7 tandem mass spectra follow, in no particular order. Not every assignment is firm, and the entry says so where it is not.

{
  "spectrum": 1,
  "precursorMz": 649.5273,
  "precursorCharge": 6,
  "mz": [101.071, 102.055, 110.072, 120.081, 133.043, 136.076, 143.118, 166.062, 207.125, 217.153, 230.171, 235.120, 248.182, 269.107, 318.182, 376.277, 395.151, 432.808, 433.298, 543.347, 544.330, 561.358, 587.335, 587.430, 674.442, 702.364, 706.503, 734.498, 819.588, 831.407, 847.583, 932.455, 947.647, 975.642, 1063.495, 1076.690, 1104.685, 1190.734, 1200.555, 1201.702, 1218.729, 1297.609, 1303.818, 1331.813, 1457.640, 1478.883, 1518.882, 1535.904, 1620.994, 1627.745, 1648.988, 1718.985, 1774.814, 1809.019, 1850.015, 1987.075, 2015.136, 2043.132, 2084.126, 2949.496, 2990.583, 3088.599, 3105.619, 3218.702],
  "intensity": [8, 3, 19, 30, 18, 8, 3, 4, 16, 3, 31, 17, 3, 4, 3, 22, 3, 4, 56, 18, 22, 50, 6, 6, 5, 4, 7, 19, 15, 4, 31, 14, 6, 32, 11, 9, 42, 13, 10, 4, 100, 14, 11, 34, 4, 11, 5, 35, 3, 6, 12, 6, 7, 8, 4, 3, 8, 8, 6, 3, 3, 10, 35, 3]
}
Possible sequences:
* [TMT6plex]-K[TMT6plex]FIQENIFGIC[Carbamidomethyl]PHMTEDNK[TMT6plex]DLIQGK[TMT6plex], probability 99%
Fragment matches: 376.28 y1, 433.30 y2, 217.15 y2(2+), 561.36 y3, 674.44 y4, 1718.99 y11, 1850.02 y12, 1987.08 y13, 2084.13 y14, 587.43 b1, 734.50 b2, 847.58 b3, 975.64 b4, 1104.69 b5, 1218.73 b6, 1331.81 b7, 1478.88 b8, 1535.90 b9, 1648.99 b10, 1809.02 b11, 2043.13 b13, 2990.58 b19, 3105.62 b20, 3218.70 b21, 543.35 y3-18, 544.33 y3-17, 1201.70 b6-17, 1518.88 b9-17, 3088.60 b20-17, 706.50 a2, 819.59 a3, 947.65 a4, 1076.69 a5, 1190.73 a6, 1303.82 a7, 1620.99 a10, 2015.14 a13, 207.13 internal-PH-28, 235.12 internal-PH, 269.11 internal-HM, 318.18 internal-IFG, 395.15 internal-C[Carbamidomethyl]PH, 587.34 internal-DNK[TMT6plex], 702.36 internal-DNK[TMT6plex]D, 101.07 Imm-Q, 102.06 Imm-E, 110.07 Imm-H, 120.08 Imm-F, 133.04 Imm-C(cam), 230.17 cleaved tag

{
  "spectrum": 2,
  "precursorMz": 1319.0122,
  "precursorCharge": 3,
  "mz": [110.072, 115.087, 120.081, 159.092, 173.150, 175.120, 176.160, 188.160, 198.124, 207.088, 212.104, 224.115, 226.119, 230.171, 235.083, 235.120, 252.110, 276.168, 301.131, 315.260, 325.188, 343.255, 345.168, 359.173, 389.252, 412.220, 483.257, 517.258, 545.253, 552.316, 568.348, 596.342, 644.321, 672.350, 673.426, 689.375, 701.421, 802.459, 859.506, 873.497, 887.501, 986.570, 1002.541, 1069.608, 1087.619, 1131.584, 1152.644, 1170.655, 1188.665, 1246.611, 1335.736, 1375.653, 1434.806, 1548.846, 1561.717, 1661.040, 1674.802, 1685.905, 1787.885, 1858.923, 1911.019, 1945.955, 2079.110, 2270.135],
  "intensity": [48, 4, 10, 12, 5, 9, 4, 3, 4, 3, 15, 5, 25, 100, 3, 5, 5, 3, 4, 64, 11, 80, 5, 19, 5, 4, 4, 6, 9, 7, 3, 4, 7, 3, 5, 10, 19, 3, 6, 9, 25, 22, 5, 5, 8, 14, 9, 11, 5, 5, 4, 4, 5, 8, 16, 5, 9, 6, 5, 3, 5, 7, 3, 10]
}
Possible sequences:
* [TMT6plex]-IPNFWVTTFVNHPQVSALLGEEDEEALHYLTR, probability 99%
Fragment matches: 175.12 y1, 276.17 y2, 389.25 y3, 552.32 y4, 689.38 y5, 802.46 y6, 873.50 y7, 1002.54 y8, 1131.58 y9, 1246.61 y10, 1375.65 y11, 1561.72 y13, 1674.80 y14, 1787.89 y15, 1858.92 y16, 1945.96 y17, 2270.14 y20, 343.26 b1, 701.42 b4, 887.50 b5, 986.57 b6, 1087.62 b7, 1188.67 b8, 1335.74 b9, 1434.81 b10, 1548.85 b11, 1685.91 b12, 1911.02 b14, 672.35 y5-17, 1069.61 b7-18, 1170.66 b8-18, 2079.11 b16-18, 315.26 a1, 673.43 a4, 859.51 a5, 198.12 internal-PQ-28, 212.10 internal-PN, 224.12 internal-NH-28, 226.12 internal-PQ, 235.12 internal-HP, 252.11 internal-NH, 301.13 internal-HY, 325.19 internal-PQV, 359.17 internal-PNF, 412.22 internal-PQVS, 483.26 internal-PQVSA, 545.25 internal-PNFW, 596.34 internal-PQVSAL, 644.32 internal-PNFWV, 110.07 Imm-H, 120.08 Imm-F, 159.09 Imm-W, 230.17 cleaved tag

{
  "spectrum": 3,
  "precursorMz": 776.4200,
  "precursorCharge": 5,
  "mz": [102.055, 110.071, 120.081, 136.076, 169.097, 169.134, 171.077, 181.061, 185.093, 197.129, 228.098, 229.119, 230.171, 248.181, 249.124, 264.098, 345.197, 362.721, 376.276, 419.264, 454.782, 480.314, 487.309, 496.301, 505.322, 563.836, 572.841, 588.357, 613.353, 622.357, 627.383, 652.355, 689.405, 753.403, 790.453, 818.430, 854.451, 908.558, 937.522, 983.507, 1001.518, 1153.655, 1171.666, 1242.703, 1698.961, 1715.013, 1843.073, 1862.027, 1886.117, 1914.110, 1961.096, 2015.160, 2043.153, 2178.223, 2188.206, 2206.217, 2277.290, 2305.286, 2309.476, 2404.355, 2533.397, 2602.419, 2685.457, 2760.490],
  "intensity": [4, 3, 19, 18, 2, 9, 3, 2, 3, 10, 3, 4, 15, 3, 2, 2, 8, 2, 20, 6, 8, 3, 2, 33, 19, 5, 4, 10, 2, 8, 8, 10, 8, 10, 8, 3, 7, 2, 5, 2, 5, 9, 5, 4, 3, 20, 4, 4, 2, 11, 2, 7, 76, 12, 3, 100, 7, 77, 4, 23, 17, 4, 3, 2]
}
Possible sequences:
* [TMT6plex]-DPSK[TMT6plex]IK[TMT6plex]WGDAGAEYVVESTGVFTTM[Oxidation]EK[TMT6plex], probability 99%
Fragment matches: 376.28 y1, 505.32 y2, 652.36 y3, 753.40 y4, 854.45 y5, 1001.52 y6, 345.20 b1, 1715.01 b9, 1843.07 b11, 1914.11 b12, 2043.15 b13, 2206.22 b14, 2305.29 b15, 2404.36 b16, 2533.40 b17, 487.31 y2-18, 588.36 y3-64, 689.41 y4-64, 790.45 y5-64, 937.52 y6-64, 983.51 y6-18, 2188.21 b14-18, 2602.42 b18-18, 2760.49 b20-18, 1886.12 a12, 2015.16 a13, 2178.22 a14, 2277.29 a15, 185.09 internal-PS, 229.12 internal-VE, 249.12 internal-FT, 102.06 Imm-E, 120.08 Imm-F, 136.08 Imm-Y, 230.17 cleaved tag

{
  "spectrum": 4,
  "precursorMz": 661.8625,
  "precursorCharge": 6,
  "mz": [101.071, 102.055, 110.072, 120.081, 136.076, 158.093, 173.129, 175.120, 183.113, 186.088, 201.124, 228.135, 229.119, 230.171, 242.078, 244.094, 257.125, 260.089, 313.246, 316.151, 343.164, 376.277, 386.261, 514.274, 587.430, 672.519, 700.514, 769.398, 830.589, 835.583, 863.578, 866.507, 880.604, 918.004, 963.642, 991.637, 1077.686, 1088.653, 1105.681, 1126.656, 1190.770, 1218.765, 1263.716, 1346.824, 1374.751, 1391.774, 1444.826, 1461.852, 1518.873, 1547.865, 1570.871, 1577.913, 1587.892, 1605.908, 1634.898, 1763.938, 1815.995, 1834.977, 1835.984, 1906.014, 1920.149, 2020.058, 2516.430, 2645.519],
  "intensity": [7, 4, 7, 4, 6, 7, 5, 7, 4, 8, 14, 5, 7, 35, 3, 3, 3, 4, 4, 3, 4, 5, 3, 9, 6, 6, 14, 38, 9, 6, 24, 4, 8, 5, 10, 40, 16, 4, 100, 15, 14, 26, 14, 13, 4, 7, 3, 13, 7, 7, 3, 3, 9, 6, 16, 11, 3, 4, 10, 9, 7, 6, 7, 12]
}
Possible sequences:
* [TMT6plex]-K[TMT6plex]IYQNIQDGSLDLNAAESGVQHK[TMT6plex]PSAPQGGR, probability 99%
Fragment matches: 175.12 y1, 514.27 y5, 769.40 y8, 1126.66 y9, 1263.72 y10, 1391.77 y11, 1547.87 y13, 1634.90 y14, 1763.94 y15, 1834.98 y16, 1906.01 y17, 2020.06 y18, 587.43 b1, 700.51 b2, 863.58 b3, 991.64 b4, 1105.68 b5, 1218.77 b6, 1346.82 b7, 1461.85 b8, 1518.87 b9, 1605.91 b10, 158.09 y1-17, 1374.75 y11-17, 1088.65 b5-17, 1444.83 b8-17, 1587.89 b10-18, 1816.00 b12-18, 672.52 a2, 835.58 a3, 963.64 a4, 1077.69 a5, 1190.77 a6, 1577.91 a10, 173.13 internal-SL-28, 183.11 internal-SL-18, 186.09 internal-NA, 201.12 internal-SL, 228.14 internal-NI, 229.12 internal-LD, 242.08 internal-DGS-18, 244.09 internal-QD, 257.13 internal-NAA, 260.09 internal-DGS, 316.15 internal-SLD, 343.16 internal-DLN, 101.07 Imm-Q, 102.06 Imm-E, 110.07 Imm-H, 136.08 Imm-Y, 230.17 cleaved tag

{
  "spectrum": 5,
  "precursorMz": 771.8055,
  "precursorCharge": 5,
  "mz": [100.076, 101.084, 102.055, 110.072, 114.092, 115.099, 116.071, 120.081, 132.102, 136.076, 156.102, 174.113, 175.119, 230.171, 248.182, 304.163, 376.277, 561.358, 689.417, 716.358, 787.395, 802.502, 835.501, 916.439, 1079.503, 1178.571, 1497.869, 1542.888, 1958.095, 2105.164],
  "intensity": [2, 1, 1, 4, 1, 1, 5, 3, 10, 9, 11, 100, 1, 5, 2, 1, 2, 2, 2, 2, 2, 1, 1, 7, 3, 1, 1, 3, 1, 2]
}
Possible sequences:
* [TMT6plex]-WGDAGAEYVVESTGVFTTMEK[TMT6plex]AGAHLQGGAK[TMT6plex], probability 90%
Fragment matches: 376.28 y1, 561.36 y4, 689.42 y5, 802.50 y6, 1958.10 y15, 2105.16 y16, 716.36 b5, 787.40 b6, 916.44 b7, 1079.50 b8, 1178.57 b9, 102.06 Imm-E, 110.07 Imm-H, 120.08 Imm-F, 136.08 Imm-Y, 230.17 cleaved tag

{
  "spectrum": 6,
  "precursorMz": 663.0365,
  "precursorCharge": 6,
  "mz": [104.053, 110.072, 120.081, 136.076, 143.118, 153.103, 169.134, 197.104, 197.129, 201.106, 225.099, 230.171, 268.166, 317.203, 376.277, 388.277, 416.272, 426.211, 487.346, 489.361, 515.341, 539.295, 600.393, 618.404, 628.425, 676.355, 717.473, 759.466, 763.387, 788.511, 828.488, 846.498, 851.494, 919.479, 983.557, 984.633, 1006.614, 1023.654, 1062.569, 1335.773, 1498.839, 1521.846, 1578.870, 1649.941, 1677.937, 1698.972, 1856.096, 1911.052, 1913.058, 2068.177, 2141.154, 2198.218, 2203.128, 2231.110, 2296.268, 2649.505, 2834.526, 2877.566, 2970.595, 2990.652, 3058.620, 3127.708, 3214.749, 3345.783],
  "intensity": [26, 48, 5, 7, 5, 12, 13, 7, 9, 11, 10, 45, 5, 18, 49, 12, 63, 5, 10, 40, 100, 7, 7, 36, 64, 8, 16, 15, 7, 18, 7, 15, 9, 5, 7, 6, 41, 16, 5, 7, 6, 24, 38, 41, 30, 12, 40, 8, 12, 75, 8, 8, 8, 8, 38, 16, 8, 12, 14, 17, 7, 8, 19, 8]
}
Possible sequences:
* [TMT6plex]-AVVLM[Oxidation]SHLGRPDGVPMPDK[TMT6plex]YS[Phospho]LAPVAVELK[TMT6plex], probability 60%
* [TMT6plex]-AVVLM[Oxidation]SHLGRPDGVPMPDK[TMT6plex]Y[Phospho]SLAPVAVELK[TMT6plex], probability 35%
Fragment matches for the first candidate: 376.28 y1, 489.36 y2, 618.40 y3, 717.47 y4, 788.51 y5, 984.63 y7, 1856.10 y12, 2068.18 y14, 2296.27 y16, 2877.57 y22, 2990.65 y23, 3127.71 y24, 3214.75 y25, 759.47 b5, 846.50 b6, 983.56 b7, 1521.85 b12, 1578.87 b13, 1677.94 b14, 1062.57 b25(3+), 600.39 y3-18, 828.49 b6-18, 1649.94 a14, 169.13 internal-VP-28, 197.10 internal-SH-28, 197.13 internal-VP, 225.10 internal-SH, 268.17 internal-APV, 426.21 internal-GRPD, 104.05 Imm-M, 110.07 Imm-H, 136.08 Imm-Y, 230.17 cleaved tag

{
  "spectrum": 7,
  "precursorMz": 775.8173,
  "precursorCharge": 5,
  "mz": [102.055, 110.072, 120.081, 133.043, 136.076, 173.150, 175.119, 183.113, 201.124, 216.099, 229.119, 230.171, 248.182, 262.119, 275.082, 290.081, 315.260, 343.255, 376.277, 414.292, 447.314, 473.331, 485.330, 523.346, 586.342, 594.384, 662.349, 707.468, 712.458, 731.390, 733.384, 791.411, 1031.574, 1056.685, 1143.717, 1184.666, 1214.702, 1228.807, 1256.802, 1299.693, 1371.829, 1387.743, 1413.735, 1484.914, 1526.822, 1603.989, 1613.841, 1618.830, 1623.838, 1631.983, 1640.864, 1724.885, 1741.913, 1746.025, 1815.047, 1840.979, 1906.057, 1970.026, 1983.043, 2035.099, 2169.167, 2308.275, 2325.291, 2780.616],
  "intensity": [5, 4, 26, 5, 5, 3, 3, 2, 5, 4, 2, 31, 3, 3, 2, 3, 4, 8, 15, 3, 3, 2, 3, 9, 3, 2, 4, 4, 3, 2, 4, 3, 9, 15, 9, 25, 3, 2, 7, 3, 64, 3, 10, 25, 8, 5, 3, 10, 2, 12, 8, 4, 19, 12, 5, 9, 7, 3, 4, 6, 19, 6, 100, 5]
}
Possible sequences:
* [TMT6plex]-LENLK[TMT6plex]SLDLFNC[Carbamidomethyl]EVTNLNDYRENVFK[TMT6plex], probability 99%
Fragment matches: 376.28 y1, 523.35 y2, 1184.67 y7, 1299.69 y8, 1413.74 y9, 1526.82 y10, 1640.86 y11, 1741.91 y12, 1840.98 y13, 1970.03 y14, 343.26 b1, 586.34 b3, 1056.69 b5, 1143.72 b6, 1256.80 b7, 1371.83 b8, 1484.91 b9, 1631.98 b10, 1746.03 b11, 1906.06 b12, 2035.10 b13, 1623.84 y11-17, 1724.89 y12-17, 1618.83 b23-17(2+), 315.26 a1, 1228.81 a7, 1603.99 a10, 183.11 internal-SL-18, 201.12 internal-SL, 216.10 internal-TN, 229.12 internal-LD, 262.12 internal-FN, 275.08 internal-NC[Carbamidomethyl], 290.08 internal-C[Carbamidomethyl]E, 102.06 Imm-E, 120.08 Imm-F, 133.04 Imm-C(cam), 136.08 Imm-Y, 230.17 cleaved tag

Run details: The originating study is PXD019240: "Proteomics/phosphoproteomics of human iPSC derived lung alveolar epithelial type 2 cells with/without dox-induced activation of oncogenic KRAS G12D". organism=Homo sapiens. Protease used: trypsin. The peptides were measured on Q Exactive HF-X. Multiply charged fragments may be listed at their singly charged m/z, since the data were charge-deconvoluted.